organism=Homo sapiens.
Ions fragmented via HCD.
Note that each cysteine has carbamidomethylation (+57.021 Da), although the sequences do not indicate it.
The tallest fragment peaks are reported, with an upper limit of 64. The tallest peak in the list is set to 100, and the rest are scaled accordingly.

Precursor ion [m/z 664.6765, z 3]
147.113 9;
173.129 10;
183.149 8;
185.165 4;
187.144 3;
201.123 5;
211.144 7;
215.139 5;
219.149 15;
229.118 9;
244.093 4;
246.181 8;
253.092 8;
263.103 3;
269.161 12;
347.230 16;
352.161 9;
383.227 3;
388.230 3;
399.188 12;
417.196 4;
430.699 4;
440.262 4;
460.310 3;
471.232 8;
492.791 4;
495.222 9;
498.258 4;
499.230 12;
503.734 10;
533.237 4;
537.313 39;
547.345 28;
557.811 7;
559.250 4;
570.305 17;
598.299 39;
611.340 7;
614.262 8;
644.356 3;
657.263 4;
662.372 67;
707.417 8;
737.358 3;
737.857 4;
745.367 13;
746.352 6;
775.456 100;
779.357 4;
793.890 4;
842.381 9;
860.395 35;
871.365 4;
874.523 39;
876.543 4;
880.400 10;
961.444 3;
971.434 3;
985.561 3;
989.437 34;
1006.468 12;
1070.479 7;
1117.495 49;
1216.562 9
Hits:
1. FVDHVFDEQVIDSLTVK selected as M+1 [probable, 90%]
Mods: none
Bond coverage: 13 of 16
Protein match: Dolichyl-diphosphooligosaccharide--protein glycosyltransferase subunit 1 (RPN1, P04843)
Position in protein: 355-371
Precursor neutral mass: 1991.008 Da (M+1 peak)
Residues whose order the peaks leave open: F1-H4
Peak assignments:
775.456,y7
662.372,y6
1117.495,b9
598.299,b5
874.523,y8
860.395,b7
989.437,b8
547.345,y5
570.305,a5
347.230,y3
219.149,a2
745.367,b6
499.230,b4
173.129,SL-CO internal
842.381,b7-H2O
147.113,y1
495.222,b8 2+
352.161,VDH internal
1216.562,b10
229.118,ID internal
471.232,a4
246.181,y2
253.092,DH internal
201.123,SL internal
215.139,LT internal
430.699,b7 2+
559.250,b9 2+
492.791,y9-H2O 2+
417.196,DSLT internal
985.561,y9-NH3
460.310,y4
263.103,FD internal
961.444,a8
971.434,b8-H2O
644.356,y6-H2O
388.230,y7 2+
187.144,LT-CO internal